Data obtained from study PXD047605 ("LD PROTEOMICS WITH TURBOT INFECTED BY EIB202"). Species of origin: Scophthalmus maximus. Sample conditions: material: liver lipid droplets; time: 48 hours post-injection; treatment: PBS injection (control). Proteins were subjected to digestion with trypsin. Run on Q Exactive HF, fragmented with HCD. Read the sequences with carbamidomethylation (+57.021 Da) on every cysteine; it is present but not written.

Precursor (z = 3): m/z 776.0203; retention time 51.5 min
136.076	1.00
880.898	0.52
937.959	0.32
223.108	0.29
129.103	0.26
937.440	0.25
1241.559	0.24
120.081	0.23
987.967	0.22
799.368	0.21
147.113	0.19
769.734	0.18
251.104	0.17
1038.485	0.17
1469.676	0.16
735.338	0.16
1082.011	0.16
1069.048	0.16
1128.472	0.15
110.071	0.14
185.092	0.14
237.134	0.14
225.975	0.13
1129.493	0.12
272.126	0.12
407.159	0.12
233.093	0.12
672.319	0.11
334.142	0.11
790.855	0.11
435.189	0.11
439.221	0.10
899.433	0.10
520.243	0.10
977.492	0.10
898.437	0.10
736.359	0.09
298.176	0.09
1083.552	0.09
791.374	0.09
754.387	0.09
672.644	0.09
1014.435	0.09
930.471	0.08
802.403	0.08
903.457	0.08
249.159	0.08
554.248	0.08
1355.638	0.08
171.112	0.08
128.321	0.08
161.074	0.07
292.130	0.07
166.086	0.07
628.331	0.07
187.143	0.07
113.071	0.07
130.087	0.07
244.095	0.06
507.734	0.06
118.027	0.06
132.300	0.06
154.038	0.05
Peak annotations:
* 129.103 = y1-H2O
* 130.087 = y1-NH3
* 136.076 = Y immonium
* 147.113 = y1
* 223.108 = a2
* 233.093 = b2-H2O
* 244.095 = int(QD)
* 251.104 = b2
* 292.130 = int(YQ)
* 334.142 = b3-H2O
* 407.159 = int(YQD)
* 435.189 = b4-H2O
* 439.221 = y3
* 520.243 = int(LYQD)
* 554.248 = y4
* 735.338 = y12++
* 790.855 = y13-NH3++
* 799.368 = y13++
* 880.898 = y14++
* 937.440 = y15++
* 987.967 = y16++
* 1038.485 = y17++
* 1082.011 = y18++
* 1128.472 = y9
* 1241.559 = y10
* 1469.676 = y12
Best match: YSTTLYQDILDDTKDDYEK - 0.90
PTMs: none | Formula: C102H152N22O40 | Calculated monoisotopic mass: 2325.0536 Da | Error: -6.2 ppm | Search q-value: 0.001 | Precursor neutral mass: 2325.039 Da | Order taken from the database: D8-I9, D11-D15, Y17-E18